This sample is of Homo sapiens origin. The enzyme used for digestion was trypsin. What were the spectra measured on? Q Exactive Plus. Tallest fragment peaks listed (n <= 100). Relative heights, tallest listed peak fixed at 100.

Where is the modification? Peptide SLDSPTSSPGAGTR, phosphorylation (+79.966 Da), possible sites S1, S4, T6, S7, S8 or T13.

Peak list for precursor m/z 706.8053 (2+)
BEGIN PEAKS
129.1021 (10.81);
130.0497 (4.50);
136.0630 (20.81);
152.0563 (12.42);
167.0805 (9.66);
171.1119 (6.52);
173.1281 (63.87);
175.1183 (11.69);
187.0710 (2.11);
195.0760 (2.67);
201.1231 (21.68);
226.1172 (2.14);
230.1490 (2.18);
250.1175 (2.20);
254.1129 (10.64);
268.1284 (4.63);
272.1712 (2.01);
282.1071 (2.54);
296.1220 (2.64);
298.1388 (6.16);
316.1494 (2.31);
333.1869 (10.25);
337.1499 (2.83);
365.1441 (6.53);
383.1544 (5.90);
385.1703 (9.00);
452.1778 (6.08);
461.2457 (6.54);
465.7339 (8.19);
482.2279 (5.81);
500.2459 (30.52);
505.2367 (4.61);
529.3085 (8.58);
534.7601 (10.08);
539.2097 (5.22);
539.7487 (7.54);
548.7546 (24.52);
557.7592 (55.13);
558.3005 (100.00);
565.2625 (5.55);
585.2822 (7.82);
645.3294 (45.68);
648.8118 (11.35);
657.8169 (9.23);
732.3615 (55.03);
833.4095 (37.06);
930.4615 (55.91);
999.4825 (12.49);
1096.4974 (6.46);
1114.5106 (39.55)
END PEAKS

Looking at y10 2+ at 465.7339, y9 at 833.4095 and y10 at 930.4615, the match is with S4, not with T6. The site that agrees with b2 at 201.1231 and b3 at 316.1494 is S4 and not S1. Fits S4, not S7: y8 at 732.3615, y9 at 833.4095 and y10 at 930.4615. Result: site S4, SLDS[+79.9663]PTSSPGAGTR.

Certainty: 0.99
Identified fragments: 173.1281 [a2]; 175.1183 [y1]; 201.1231 [b2]; 226.1172 [internal-PGA]; 298.1388 [b3-H2O]; 316.1494 [b3]; 333.1869 [y3]; 385.1703 [b4-H3PO4]; 461.2457 [y5]; 465.7339 [y10 2+]; 482.2279 [b5-H3PO4]; 500.2459 [y11-H3PO4 2+]; 557.7592 [y12-H3PO4 2+]; 558.3005 [y6]; 645.3294 [y7]; 657.8169 [precursor-H3PO4 2+]; 732.3615 [y8]; 833.4095 [y9]; 930.4615 [y10]; 999.4825 [y11-H3PO4]; 1114.5106 [y12-H3PO4]